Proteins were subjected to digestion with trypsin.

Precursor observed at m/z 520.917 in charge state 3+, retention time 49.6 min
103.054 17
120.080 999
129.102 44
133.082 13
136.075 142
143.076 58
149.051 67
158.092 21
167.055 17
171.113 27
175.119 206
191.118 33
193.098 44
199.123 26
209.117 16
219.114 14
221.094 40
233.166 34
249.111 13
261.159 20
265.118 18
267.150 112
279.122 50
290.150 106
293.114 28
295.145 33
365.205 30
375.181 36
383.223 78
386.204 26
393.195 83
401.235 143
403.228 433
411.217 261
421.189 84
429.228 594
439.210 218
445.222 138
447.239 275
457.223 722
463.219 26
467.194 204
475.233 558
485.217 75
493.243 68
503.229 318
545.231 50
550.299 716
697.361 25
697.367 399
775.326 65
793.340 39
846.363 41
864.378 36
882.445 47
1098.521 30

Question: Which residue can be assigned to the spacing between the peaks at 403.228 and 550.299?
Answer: The residue matching the gap of 147.071 is phenylalanine (F), residue mass 147.068.

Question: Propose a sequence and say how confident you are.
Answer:
  LGYETN(deam)GGAFFLDR, almost certain

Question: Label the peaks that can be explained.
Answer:
120.080 imm. F
136.075 imm. Y
158.092 y1-NH3
171.113 b2
175.119 y1
191.118 AF-CO internal
193.098 GY-CO internal
219.114 AF internal
221.094 GY internal
233.166 FL-CO internal
261.159 FL internal
265.118 YE-CO internal
267.150 FF-CO internal
293.114 YE internal
295.145 FF internal
386.204 y3-NH3
403.228 y3
463.219 b4
550.299 y4
697.367 y5
775.326 b8-H2O
793.340 b8
846.363 b9-H2O
864.378 b9
882.445 y8
1098.521 y10

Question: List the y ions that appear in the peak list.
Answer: y1, y3, y4, y5, y8 and y10.

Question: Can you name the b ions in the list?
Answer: b2, b4, b8 and b9.

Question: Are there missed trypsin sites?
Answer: Zero.

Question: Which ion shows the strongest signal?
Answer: m/z: 120.080 | Ion: imm. F | Description: the immonium ion of phenylalanine